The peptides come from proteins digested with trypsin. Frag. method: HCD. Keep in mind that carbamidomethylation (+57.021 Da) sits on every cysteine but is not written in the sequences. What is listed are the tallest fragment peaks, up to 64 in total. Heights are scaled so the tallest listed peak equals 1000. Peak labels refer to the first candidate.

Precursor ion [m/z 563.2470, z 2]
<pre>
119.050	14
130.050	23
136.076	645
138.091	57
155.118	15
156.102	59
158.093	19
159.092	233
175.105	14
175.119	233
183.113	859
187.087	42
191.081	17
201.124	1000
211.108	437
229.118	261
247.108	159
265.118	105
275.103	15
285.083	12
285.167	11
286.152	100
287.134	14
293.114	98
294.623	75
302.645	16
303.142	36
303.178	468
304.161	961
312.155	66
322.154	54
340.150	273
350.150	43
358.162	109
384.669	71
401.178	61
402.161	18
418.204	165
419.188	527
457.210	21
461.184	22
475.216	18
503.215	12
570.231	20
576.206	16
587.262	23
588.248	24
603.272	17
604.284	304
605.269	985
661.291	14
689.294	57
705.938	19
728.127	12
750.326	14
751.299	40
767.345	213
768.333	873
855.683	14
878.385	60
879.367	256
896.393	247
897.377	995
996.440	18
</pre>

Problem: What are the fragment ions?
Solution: 175.119 (y1 +R) | 304.161 (y2 +Q[+0.9840]) | 419.188 (y3 +D) | 605.269 (y4 +W) | 303.142 (y4^2) | 768.333 (y5 +Y) | 384.669 (y5^2) | 897.377 (y6 +E) | 996.440 (y7 +V) | 229.118 (b2 +EV) | 358.162 (b3 +E) | 158.093 (y1-NH3) | 286.152 (y2-H2O) | 287.134 (y2-NH3) | 401.178 (y3-H2O) | 402.161 (y3-NH3) | 587.262 (y4-H2O) | 588.248 (y4-NH3) | 294.623 (y4-NH3^2) | 750.326 (y5-H2O) | 751.299 (y5-NH3) | 879.367 (y6-H2O) | 211.108 (b2-H2O) | 340.150 (b3-H2O) | 503.215 (b4-H2O) | 689.294 (b5-H2O) | 201.124 (a2) | 265.118 (int EY-CO) | 275.103 (int EY-H2O) | 293.114 (int EY) | 322.154 (int YW-CO) | 350.150 (int YW) | 136.076 (imm Y) | 159.092 (imm W)

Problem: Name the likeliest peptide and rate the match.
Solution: EVEYWDQ[+0.9840]R 0.99

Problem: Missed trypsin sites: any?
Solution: Missed sites: 0.

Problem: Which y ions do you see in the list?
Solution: y1, y2, y3, y4, y5, y6 and y7.

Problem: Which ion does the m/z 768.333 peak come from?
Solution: The ion at m/z 768.333 is y5, corresponding to the last 5 residues (YWDQR), charge 1+.

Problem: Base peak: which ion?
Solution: Ion a2 is the peak at m/z 201.124: the first 2 residues (EV), charge 1+, minus CO.